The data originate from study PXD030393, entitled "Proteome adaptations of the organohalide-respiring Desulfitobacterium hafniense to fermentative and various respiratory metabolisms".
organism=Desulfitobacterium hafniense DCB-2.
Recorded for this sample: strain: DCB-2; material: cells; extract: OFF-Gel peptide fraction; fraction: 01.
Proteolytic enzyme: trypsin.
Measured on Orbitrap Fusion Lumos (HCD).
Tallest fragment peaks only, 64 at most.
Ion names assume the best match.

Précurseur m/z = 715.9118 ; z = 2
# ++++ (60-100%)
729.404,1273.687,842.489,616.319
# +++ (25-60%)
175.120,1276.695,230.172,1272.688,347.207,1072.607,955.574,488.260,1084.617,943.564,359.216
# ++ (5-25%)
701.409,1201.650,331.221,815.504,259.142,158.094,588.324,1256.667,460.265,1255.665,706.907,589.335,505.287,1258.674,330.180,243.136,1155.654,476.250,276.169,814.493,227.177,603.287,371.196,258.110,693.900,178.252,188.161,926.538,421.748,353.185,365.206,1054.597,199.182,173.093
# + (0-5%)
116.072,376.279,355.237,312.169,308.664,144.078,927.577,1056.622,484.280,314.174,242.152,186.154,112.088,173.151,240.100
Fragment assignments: [(175.120, "y1 +R"), (276.169, "y2 +T"), (347.207, "y3 +A"), (476.250, "y4 +E"), (589.335, "y5 +L"), (815.504, "y7 +LL"), (943.564, "y8 +Q"), (1072.607, "y9 +E"), (359.216, "b1 +(tmt)-E"), (488.260, "b2 +E"), (616.319, "b3 +Q"), (729.404, "b4 +L"), (842.489, "b5 +L"), (955.574, "b6 +L"), (1084.617, "b7 +E"), (1155.654, "b8 +A"), (158.094, "y1-NH3"), (259.142, "y2-NH3"), (330.180, "y3-NH3"), (926.538, "y8-NH3"), (1054.597, "y9-H2O"), (331.221, "a1"), (460.265, "a2"), (588.324, "a3"), (701.409, "a4"), (814.493, "a5"), (927.577, "a6"), (1056.622, "a7"), (706.907, "precursor-H2O^2"), (173.093, "internal AT"), (199.182, "internal LL-CO"), (227.177, "internal LL"), (240.100, "internal EQ-H2O"), (242.152, "internal QL"), (243.136, "internal LE"), (258.110, "internal EQ"), (314.174, "internal LEA"), (353.185, "internal EQL-H2O"), (355.237, "internal QLL"), (371.196, "internal EQL"), (484.280, "internal EQLL"), (112.088, "R-NH3 immonium"), (230.172, "cleaved tag")]
Assignment: (tmt)-EEQLLLEATR, 0.99
Precursor error: +7.8 ppm | Bonds covered: 9 of 9 | From protein: FlgN family protein (Dhaf_4196, B8FTW1)